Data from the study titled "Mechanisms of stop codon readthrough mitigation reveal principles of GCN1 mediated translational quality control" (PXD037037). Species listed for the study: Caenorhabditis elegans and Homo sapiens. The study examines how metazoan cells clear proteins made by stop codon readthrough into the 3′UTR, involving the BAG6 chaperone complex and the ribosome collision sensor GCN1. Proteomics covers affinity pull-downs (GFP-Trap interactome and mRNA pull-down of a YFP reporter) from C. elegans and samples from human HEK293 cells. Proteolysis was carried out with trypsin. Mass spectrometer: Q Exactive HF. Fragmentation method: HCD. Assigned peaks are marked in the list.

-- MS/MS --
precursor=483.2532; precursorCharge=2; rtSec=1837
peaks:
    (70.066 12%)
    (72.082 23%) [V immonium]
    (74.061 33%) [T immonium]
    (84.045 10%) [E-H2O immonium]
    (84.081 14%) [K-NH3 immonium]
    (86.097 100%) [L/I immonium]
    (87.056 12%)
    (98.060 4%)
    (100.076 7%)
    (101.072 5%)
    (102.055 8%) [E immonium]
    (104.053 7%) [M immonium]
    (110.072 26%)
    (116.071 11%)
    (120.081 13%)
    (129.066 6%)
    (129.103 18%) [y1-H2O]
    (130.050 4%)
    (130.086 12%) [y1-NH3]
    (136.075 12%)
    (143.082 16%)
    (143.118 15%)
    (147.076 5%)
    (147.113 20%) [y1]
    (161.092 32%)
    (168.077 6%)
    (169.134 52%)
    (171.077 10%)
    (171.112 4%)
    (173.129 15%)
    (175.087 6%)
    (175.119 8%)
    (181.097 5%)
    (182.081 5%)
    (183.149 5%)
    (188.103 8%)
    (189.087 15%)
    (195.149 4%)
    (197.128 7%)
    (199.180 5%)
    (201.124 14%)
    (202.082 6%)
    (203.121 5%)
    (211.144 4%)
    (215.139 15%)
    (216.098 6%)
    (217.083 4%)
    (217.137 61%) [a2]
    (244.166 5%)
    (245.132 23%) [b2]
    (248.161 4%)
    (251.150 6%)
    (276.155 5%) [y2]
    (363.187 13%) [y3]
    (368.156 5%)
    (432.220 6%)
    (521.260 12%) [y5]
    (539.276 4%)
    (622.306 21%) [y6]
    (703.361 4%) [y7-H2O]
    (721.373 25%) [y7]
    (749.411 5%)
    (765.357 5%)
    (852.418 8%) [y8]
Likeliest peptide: IMVTGTSEK
Certainty: 0.99
Mods: none | Chemical formula: C40H72N10O15S | Bond coverage: 7 of 8 | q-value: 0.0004 | Protein's organism: Caenorhabditis elegans | Observed mass: 964.492 Da | Stretches of unproven order: G5-T6